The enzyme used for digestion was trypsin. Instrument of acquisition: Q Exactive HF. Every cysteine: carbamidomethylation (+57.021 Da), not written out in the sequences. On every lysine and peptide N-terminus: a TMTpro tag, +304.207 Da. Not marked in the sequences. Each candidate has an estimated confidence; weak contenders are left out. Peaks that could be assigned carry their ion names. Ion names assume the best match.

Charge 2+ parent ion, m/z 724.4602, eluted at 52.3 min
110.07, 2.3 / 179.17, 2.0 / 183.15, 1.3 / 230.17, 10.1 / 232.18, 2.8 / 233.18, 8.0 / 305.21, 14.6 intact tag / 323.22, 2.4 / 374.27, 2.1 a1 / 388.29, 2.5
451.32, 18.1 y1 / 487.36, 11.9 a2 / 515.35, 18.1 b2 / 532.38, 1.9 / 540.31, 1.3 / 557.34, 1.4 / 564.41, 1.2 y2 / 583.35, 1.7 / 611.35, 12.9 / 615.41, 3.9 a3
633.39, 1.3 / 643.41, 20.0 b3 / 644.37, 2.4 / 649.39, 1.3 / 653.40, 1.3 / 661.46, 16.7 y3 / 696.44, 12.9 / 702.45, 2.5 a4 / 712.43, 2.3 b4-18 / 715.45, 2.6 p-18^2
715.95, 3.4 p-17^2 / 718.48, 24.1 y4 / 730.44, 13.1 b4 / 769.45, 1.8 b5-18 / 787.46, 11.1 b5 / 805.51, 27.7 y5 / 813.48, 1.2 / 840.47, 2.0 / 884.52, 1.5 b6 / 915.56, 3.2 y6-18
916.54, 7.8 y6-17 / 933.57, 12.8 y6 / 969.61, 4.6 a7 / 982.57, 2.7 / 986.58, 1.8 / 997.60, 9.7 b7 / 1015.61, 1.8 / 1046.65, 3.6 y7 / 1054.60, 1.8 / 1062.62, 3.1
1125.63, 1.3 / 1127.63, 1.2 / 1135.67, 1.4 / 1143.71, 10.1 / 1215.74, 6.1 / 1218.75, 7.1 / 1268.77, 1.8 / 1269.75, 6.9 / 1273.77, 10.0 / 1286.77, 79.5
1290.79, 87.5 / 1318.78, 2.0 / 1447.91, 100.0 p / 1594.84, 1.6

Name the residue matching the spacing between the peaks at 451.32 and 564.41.
The gap equals 113.09 and corresponds to leucine or isoleucine (L/I), which has a residue mass of 113.08.

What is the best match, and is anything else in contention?
PIQSGPLK (0.99)

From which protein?
MICOS complex subunit Mic60 (Immt, Q3KR86), residues 103 to 110.

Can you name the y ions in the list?
y1, y2, y3, y4, y5, y6 and y7.

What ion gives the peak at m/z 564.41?
The m/z 564.41 peak is y2, meaning the last 2 residues (LK), charge 1+.

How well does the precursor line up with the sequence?
Since the calculated m/z is 724.4600, the error works out to +0.2 ppm.